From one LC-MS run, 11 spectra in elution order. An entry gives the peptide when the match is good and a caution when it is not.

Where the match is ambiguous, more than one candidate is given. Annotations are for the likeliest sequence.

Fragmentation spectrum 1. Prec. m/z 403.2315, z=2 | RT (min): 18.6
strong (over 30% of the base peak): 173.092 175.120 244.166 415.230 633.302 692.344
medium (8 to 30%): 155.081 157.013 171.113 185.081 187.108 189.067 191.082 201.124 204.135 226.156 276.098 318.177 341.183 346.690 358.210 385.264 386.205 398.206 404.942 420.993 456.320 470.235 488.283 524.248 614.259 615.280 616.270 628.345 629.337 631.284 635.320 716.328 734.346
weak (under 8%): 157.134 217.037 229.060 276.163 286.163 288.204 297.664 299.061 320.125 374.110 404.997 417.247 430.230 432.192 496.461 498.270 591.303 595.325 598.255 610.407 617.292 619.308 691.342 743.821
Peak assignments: none made
Best candidate: no reliable match
Neutral mass: 804.448 Da

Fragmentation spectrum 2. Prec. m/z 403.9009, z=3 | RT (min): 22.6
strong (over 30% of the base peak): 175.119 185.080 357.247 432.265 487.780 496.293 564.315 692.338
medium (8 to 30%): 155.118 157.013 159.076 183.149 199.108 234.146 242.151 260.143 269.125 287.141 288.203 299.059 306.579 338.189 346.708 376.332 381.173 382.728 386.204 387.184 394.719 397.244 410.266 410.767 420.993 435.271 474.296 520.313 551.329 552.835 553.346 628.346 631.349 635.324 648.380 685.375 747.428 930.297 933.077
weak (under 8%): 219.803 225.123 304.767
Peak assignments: none made
Best candidate: none found
Neutral mass: 1208.681 Da

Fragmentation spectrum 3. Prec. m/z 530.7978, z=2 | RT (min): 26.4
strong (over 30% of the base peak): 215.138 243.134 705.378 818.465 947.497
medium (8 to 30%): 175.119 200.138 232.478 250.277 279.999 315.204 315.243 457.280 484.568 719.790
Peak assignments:
| m/z | ion |
|---|---|
| 705.378 | y6 |
| 818.465 | y7 +L |
| 947.497 | y8 +E |
| 243.134 | b2 +IE |
| 457.280 | y4-H2O |
| 215.138 | a2 |
| 200.138 | AK internal |
Best candidate: IELTEEAKK - 0.85
Neutral mass: 1059.581 Da

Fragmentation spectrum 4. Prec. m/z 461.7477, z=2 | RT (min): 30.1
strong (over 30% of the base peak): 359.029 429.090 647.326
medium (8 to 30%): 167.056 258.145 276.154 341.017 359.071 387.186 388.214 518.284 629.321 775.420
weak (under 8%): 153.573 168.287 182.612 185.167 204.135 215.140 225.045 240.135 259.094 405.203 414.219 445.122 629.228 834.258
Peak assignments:
| m/z | ion |
|---|---|
| 276.154 | y2 +EK |
| 518.284 | y4 +EL |
| 647.326 | y5 +E |
| 775.420 | y6 +K |
| 388.214 | y6++ |
| 258.145 | y2-H2O |
| 387.186 | KEE internal |
Best candidate: FKEELEK - 0.45 or FKEEIEK - 0.45
Neutral mass: 921.481 Da

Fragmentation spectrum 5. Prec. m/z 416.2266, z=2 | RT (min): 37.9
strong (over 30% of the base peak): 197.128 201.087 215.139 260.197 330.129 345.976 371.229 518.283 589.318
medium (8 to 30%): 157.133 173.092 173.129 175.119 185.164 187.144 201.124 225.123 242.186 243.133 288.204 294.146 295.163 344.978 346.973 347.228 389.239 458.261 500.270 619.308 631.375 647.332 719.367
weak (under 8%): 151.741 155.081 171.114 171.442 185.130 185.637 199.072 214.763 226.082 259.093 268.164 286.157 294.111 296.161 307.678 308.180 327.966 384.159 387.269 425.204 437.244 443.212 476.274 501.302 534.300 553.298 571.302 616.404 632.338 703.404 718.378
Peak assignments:
| m/z | ion |
|---|---|
| 260.197 | y2 +IK |
| 389.239 | y3 +E |
| 518.283 | y4 +E |
| 589.318 | y5 +A |
| 295.163 | y5++ |
| 243.133 | b2 +EL |
| 443.212 | b4 +AE |
| 242.186 | y2-H2O |
| 371.229 | y3-H2O |
| 500.270 | y4-H2O |
| 571.302 | y5-H2O |
| 286.157 | y5-H2O++ |
| 225.123 | b2-H2O |
| 296.161 | b3-H2O |
| 425.204 | b4-H2O |
| 215.139 | a2 |
| 330.129 | AEE internal |
Best candidate: ELAEEIK - 0.55
Neutral mass: 830.439 Da

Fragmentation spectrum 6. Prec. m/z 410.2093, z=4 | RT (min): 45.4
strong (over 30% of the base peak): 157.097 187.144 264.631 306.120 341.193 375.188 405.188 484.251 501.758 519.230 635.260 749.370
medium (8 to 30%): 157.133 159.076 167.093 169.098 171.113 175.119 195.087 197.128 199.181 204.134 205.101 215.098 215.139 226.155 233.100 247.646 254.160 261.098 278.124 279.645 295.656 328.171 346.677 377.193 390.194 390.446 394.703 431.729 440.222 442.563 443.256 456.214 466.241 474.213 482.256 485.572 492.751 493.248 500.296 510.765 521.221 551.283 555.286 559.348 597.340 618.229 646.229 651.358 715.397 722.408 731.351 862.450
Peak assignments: none made
Best candidate: no peptide assigned
Neutral mass: 1636.808 Da

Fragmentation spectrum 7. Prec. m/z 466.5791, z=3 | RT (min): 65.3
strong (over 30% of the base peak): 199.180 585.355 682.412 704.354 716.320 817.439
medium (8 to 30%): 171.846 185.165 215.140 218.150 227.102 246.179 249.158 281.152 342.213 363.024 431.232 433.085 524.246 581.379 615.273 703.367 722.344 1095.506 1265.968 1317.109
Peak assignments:
| m/z | ion |
|---|---|
| 246.179 | y2 +VK |
| 585.355 | y5 +PEI |
| 682.412 | y6 +P |
| 615.273 | b5 |
| 716.320 | b6 +T |
Best candidate: DDERVTPPEIVK - 0.80
Neutral mass: 1396.715 Da

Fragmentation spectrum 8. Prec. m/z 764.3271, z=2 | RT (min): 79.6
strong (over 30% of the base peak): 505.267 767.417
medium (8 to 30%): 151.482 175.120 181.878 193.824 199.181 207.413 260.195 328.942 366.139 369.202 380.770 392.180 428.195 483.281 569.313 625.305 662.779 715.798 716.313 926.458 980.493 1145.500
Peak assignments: none made
Best candidate: unidentified
Neutral mass: 1526.640 Da

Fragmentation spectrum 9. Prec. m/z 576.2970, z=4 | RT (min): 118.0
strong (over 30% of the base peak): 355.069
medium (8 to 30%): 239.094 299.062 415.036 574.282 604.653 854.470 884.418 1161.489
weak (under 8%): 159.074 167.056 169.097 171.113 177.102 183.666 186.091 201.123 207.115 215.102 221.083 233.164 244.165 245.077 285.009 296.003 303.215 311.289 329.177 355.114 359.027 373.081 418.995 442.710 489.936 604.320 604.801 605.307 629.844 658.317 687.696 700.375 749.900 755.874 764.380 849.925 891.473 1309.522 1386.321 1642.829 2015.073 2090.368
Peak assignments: none made
Best candidate: no reliable match
Neutral mass: 2301.159 Da

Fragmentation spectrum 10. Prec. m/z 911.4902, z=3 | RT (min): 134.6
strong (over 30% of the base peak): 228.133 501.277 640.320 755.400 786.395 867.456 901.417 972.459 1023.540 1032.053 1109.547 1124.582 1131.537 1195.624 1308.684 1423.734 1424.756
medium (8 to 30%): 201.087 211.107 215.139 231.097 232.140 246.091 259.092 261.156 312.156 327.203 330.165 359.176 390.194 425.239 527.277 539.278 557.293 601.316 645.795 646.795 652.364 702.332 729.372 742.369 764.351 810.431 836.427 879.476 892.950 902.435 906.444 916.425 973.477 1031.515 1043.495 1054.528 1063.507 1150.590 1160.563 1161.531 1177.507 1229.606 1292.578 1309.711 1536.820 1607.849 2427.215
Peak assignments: none made
Best candidate: not identified
Neutral mass: 2731.449 Da

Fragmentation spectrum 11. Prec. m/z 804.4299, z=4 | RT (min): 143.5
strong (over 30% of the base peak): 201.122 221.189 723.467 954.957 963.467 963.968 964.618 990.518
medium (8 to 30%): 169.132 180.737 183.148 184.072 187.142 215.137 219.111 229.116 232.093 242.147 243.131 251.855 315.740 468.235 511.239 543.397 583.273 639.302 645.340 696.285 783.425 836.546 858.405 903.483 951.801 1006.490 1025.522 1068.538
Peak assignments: none made
Best candidate: not identified
Neutral mass: 3213.690 Da

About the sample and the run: Sample organism: Aquifex aeolicus. The sample: strain: VF5; material: cells; medium: SME mineral medium with H2/CO2 and thiosulfate; time: late exponential phase; extract: soluble fraction. Peptides were generated by digestion with trypsin. The instrument in this experiment was Q Exactive; ions were fragmented by HCD.